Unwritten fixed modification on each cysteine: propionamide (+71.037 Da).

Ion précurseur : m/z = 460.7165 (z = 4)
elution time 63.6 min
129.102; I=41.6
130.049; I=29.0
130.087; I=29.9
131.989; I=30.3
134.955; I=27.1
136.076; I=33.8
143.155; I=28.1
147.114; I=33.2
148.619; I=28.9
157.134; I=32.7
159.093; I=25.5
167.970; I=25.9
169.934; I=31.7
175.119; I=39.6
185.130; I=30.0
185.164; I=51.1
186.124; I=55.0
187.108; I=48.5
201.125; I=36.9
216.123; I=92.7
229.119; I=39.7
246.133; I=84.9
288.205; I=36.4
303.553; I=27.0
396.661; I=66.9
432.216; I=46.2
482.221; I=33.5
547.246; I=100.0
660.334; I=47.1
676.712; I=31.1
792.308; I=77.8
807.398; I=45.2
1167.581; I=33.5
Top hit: HHGDVMDLQFLDQER - 90%
Mods: none; Molecular formula: C78H118N24O26S; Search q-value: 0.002; Protein: Nucleoporin 43 (NUP43, A0AAA9S719); Residues: 115-129; Taxon: Bos taurus; Neutral mass: 1838.837 Da; Order not shown by the fragments: H1-D7, L8-Q9, Q13-E14
Identified fragments:
129.102; I=41.6 ?
130.049; I=29.0 ?
130.087; I=29.9 ?
131.989; I=30.3 ?
134.955; I=27.1 ?
136.076; I=33.8 ?
143.155; I=28.1 ?
147.114; I=33.2 ?
148.619; I=28.9 ?
157.134; I=32.7 ?
159.093; I=25.5 ?
167.970; I=25.9 ?
169.934; I=31.7 ?
175.119; I=39.6 y1
185.130; I=30.0 ?
185.164; I=51.1 ?
186.124; I=55.0 ?
187.108; I=48.5 ?
201.125; I=36.9 ?
216.123; I=92.7 ?
229.119; I=39.7 ?
246.133; I=84.9 ?
288.205; I=36.4 ?
303.553; I=27.0 ?
396.661; I=66.9 b7^2
432.216; I=46.2 y3
482.221; I=33.5 ?
547.246; I=100.0 y4
660.334; I=47.1 y5
676.712; I=31.1 ?
792.308; I=77.8 b7
807.398; I=45.2 y6
1167.581; I=33.5 ?

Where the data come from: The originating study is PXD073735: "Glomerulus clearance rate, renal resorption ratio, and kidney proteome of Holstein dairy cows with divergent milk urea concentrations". The sample under study is from Bos taurus. Experimental condition: strain: German Holstein; material: kidney cortex and medulla; medium: total mixed ration, 15% crude protein. Proteins were subjected to digestion with trypsin. Instrument: Q Exactive HF.